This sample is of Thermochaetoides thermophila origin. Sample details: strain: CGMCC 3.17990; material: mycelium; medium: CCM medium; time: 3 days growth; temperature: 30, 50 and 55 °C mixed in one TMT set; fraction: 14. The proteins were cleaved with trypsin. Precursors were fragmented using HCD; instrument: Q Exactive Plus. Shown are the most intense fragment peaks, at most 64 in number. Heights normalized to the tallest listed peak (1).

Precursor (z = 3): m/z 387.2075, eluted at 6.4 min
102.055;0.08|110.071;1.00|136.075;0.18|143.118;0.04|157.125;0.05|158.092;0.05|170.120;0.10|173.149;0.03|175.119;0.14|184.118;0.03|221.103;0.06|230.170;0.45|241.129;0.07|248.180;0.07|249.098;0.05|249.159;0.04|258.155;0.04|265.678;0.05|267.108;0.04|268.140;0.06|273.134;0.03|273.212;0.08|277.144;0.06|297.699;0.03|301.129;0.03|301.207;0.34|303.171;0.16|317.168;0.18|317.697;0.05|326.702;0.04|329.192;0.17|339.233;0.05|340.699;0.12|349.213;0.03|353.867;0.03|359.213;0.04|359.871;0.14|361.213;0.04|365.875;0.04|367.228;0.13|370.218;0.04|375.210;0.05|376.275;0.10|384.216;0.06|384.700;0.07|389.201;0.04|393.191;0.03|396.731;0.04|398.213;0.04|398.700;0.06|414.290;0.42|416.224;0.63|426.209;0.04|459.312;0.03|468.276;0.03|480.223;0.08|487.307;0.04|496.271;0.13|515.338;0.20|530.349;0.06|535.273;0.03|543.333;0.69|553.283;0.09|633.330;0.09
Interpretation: [TMT6plex]-ALEHSAM[Oxidation]R [almost certain, 99%]
Modifications: a TMT 6/10/11-plex tag on the N-terminus and oxidation on M7
Formula: C45[13C]4H83N14[15N]O15S
Error: -1.0 ppm
Matched intensity: 65%
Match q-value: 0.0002
From protein: CTP synthase (CTHT_0000390, G0RXU2)
Residues: 323-330
Species: Chaetomium thermophilum
Precursor neutral mass: 1158.601 Da
Ions assigned: 175.12 [y1]; 393.19 [y3]; 480.22 [y4]; 301.21 [b1]; 414.29 [b2]; 543.33 [b3]; 340.70 [b4(2+)]; 384.22 [b5(2+)]; 158.09 [y1-17]; 258.16 [y2-64]; 329.19 [y3-64]; 416.22 [y4-64]; 553.28 [y5-64]; 375.21 [b5-18(2+)]; 273.21 [a1]; 515.34 [a3]; 365.88 [p-64(3+)]; 249.10 [internal EH-18]; 267.11 [internal EH]; 102.06 [imm. E]; 110.07 [imm. H]; 230.17 [cleaved tag]